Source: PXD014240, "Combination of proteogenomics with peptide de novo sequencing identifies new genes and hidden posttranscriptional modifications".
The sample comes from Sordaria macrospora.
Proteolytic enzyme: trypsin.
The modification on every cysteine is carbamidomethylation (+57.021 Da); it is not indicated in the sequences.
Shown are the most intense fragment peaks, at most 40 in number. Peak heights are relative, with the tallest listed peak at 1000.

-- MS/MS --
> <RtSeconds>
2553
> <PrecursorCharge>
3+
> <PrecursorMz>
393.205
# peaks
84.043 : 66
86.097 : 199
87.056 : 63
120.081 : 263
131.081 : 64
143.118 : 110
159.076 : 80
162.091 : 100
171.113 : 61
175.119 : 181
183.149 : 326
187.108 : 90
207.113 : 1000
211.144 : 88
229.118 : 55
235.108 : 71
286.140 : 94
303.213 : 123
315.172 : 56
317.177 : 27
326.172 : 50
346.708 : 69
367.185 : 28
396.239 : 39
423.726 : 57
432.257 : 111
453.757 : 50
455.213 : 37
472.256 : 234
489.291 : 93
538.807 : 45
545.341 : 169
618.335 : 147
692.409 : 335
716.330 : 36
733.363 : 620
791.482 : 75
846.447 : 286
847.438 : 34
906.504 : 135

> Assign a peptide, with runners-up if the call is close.
1) SFPLDEWKR | almost certain

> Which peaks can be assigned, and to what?
207.11,a2
733.36,y5
183.15,int(PL-CO)
846.45,y6
120.08,immonium F
472.26,y7^2
86.10,immonium L/I
175.12,y1
618.34,y4
303.21,y2
489.29,y3
211.14,int(PL)
235.11,b2
423.73,y6^2
315.17,y7^3
229.12,int(LD)
326.17,int(PLD)
455.21,int(PLDE)
716.33,y5-NH3
367.19,y5^2